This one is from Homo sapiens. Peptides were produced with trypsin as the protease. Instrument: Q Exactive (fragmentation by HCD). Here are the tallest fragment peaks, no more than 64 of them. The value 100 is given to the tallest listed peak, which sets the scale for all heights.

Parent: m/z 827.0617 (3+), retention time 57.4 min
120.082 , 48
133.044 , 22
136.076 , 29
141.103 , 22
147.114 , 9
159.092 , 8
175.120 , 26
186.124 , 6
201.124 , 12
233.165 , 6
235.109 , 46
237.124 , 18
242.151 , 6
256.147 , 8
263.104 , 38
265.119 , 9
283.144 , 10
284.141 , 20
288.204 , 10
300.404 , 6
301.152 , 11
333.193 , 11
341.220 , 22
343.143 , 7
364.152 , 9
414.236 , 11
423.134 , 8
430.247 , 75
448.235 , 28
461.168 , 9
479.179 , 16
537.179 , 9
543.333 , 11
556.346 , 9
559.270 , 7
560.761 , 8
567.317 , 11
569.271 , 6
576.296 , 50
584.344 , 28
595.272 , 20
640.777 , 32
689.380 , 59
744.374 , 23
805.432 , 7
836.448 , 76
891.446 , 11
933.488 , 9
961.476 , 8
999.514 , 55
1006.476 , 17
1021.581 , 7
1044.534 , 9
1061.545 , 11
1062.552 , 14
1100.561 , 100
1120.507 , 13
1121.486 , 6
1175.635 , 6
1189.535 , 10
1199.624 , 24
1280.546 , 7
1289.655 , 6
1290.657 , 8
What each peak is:
1100.561: y8
836.448: y6
689.380: y5
999.514: y7
576.296: y4
120.082: immonium F
235.109: int FD-CO
263.104: int FD
640.777: b10^2
136.076: immonium Y
448.235: y3
584.344: b5
175.120: y1
1199.624: y9
744.374: b6
133.044: immonium C(cam)
237.124: int TY-CO
1006.476: b8
1120.507: b9
201.124: int VT
567.317: b5-NH3
301.152: b2
891.446: b7
414.236: b3
283.144: b2-H2O
288.204: y2
556.346: a5
265.119: int TY
537.179: int C(cam)FDN
423.134: int C(cam)FD
560.761: b9^2
559.270: y4-NH3
1280.546: b10
242.151: int LQ
Candidates, best first:
* K(cam)DLGLC(cam)FDNC(cam)VTYFLQC(cam)LR [more likely than not]
* (cam)-KDLGLC(cam)FDNC(cam)VTYFLQC(cam)LR [less likely]
Same sequence; the site is what is uncertain.